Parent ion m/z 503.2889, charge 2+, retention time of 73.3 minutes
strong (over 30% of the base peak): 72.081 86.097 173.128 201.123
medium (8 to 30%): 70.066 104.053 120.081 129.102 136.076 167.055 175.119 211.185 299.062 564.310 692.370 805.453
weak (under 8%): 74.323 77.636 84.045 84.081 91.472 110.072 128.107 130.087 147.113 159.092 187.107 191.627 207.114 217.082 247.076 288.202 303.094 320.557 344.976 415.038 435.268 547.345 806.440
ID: SILQEFIR
Reliability: 99%
Molecular formula: C46H76N12O13
Monoisotopic mass: 1004.5655 Da
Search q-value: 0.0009
Residues whose order the peaks leave open: S1-I2
Fragment matches: 84.045 (imm(E-H2O)); 86.097 (imm(L/I)); 120.081 (imm(F)); 173.128 (a2); 175.119 (y1); 201.123 (b2); 288.202 (y2); 435.268 (y3); 564.310 (y4); 692.370 (y5); 805.453 (y6)

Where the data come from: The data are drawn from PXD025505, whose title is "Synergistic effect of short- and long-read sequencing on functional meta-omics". Proteins co-extracted from frozen feces (Qiagen AllPrep, APP buffer precipitation); 1 µg run into one SDS gel band, in-gel reduction, alkylation and trypsin digestion; nanoLC-MS/MS with a 120 min gradient on a Q Exactive HF, data-dependent top-10. The protease here was trypsin. Acquired on Q Exactive HF.